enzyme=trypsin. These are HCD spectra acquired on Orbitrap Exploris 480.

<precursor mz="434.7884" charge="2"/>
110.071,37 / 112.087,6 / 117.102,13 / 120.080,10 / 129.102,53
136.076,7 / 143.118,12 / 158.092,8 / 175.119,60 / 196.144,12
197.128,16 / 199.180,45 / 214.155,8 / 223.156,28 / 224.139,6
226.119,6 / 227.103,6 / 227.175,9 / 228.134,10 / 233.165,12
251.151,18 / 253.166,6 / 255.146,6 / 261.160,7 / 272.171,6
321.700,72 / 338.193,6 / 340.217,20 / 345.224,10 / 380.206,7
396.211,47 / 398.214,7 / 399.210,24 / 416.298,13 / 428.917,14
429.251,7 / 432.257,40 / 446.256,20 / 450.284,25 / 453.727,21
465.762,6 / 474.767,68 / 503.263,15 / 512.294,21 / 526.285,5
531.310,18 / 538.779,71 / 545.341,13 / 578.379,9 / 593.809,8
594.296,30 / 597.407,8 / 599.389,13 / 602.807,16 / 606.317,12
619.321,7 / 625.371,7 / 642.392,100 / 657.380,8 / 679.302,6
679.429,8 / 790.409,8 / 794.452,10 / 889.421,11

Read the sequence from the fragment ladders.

The neutral mass of the precursor (m/z 434.7884, 2+) is 867.562 Da.

y fragments, read from the C-terminus, starting with one water and one proton (19.018):
y1 175.119: +156.101 = R
y3 416.298: +241.179 = perhaps K + L/I (order unknown)
y4 545.341: +129.043 = E
y5 642.392: +97.051 = P
The whole peptide (MH+) lies 226.18 above the last y ion, matching a gap consistent with L/I + L/I

That gives <226.18>PE<241.179>R; these steps do not settle the rest.

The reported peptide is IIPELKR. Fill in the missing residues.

226.18: II, 226.168 by calculation
241.179: LK, 241.179 by calculation
Total: 867.554 Da calculated, 867.562 Da from the precursor.

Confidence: 85%
Assigned peaks: 112.087 is imm R-NH3 | 158.092 is y1-NH3 | 175.119 is y1 | 199.180 is a2 | 227.175 is b2 | 321.700 is y5++ | 416.298 is y3 | 545.341 is y4 | 625.371 is y5-NH3 | 642.392 is y5
Likely also present: QLLGPDTKFKR, 3+, precursor 434.92. Ions: 450.284 is y3 | 578.379 is y4 | 679.429 is y5 | 794.452 is y6